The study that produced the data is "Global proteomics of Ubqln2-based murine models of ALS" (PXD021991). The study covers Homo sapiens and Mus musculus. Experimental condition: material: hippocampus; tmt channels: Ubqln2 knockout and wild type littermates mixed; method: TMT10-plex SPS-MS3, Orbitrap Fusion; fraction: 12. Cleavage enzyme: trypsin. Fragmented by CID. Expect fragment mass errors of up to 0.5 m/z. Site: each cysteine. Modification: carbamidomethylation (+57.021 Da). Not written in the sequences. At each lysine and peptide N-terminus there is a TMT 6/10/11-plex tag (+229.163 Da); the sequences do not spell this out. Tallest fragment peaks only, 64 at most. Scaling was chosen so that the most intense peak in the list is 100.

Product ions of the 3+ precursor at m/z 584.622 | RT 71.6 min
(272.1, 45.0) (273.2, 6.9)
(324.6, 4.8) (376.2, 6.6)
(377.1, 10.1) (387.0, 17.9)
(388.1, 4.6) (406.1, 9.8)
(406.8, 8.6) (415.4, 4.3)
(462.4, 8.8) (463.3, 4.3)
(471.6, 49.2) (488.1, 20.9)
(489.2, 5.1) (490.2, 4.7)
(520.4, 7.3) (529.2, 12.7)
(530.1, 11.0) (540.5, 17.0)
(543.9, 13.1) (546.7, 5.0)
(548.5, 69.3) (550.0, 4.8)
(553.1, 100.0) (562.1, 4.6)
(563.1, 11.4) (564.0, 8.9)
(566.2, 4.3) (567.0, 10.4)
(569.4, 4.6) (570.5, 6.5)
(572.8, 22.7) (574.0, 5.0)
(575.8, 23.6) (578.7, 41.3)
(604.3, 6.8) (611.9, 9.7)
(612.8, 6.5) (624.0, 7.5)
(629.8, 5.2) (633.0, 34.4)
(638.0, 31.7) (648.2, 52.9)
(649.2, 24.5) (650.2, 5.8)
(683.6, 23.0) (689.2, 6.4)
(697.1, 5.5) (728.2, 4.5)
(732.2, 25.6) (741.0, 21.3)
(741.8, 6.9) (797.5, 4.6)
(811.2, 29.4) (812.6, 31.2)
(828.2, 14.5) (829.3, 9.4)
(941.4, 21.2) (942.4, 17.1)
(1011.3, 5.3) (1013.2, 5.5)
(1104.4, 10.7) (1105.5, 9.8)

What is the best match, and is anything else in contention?
TPTPSDLYCTDPR, very strong, 99%

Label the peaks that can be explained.
y2: 272.1
y5++: 324.6
y3: 387.0
y3 isotope: 388.1
y6++: 406.1
b7-H2O++ or y7++: 462.4
b7++: 471.6
y4: 488.1
y4 isotope: 489.2
y8++: 520.4
b3: 529.2
b8-H2O++: 543.9
b8++: 553.1
prec-H2O+++: 578.7
b9++: 633.0
y5: 648.2
y5 isotope: 649.2
b10++: 683.6
b11++: 741.0
y6: 811.2
b6: 828.2
b6 isotope: 829.3
b7: 941.4
b8: 1104.4

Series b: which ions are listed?
b3, b6, b7, b8, b9, b10 and b11.

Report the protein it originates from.
Apical junction component 1 homolog (Ajm1, A2AJA9, Mus musculus), residues 238 to 250.

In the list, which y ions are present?
y2, y3, y4, y5, y6 and y8.

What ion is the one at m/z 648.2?
m/z 648.2 corresponds to y5, i.e. the last 5 residues (CTDPR), charge 1+.